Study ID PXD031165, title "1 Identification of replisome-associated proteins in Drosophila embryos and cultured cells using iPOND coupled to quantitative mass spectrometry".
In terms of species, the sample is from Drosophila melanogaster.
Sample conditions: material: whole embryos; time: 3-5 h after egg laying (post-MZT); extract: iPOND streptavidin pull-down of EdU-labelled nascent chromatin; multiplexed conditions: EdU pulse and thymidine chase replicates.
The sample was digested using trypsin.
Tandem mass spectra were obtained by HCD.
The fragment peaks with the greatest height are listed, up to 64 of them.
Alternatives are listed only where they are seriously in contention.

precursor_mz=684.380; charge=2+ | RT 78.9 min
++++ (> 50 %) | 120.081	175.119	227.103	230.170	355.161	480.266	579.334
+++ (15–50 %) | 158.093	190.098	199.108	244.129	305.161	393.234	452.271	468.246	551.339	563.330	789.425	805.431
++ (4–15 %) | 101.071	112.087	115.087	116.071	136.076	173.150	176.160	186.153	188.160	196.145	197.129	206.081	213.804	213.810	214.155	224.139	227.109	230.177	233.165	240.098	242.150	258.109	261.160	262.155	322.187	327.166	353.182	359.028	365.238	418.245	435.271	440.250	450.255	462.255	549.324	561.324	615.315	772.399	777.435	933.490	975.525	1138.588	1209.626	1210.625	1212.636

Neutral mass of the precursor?
It comes to 1366.745 Da, via (m/z − 1.00728) × 2.

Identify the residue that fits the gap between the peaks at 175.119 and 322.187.
A residue mass of 147.068, that of phenylalanine (F), matches the observed gap of 147.068.

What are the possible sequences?
(tmt)-YSVPEQLFR
Reliability: secure

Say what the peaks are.
- y1, 175.119
- y2, 322.187
- y3, 435.271
- y4, 563.330
- y6, 789.425
- y8, 975.525
- b1, 393.234
- b2, 480.266
- b3, 579.334
- b5, 805.431
- b6, 933.490
- y1-NH3, 158.093
- y2-NH3, 305.161
- y3-NH3, 418.245
- y6-NH3, 772.399
- b2-H2O, 462.255
- b3-H2O, 561.324
- a1, 365.238
- a2, 452.271
- a3, 551.339
- a5, 777.435
- int(VP), 197.129
- int(PE-CO), 199.108
- int(QL-CO), 214.155
- int(PE), 227.103
- int(LF-CO), 233.165
- int(EQ-H2O), 240.098
- int(QL), 242.150
- int(EQ), 258.109
- int(LF), 261.160
- int(PEQ), 355.161
- int(PEQL), 468.246
- int(PEQLF), 615.315
- imm Q, 101.071
- imm R-NH3, 112.087
- imm F, 120.081
- imm Y, 136.076
- tag ion, 230.170

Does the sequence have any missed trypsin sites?
It has none.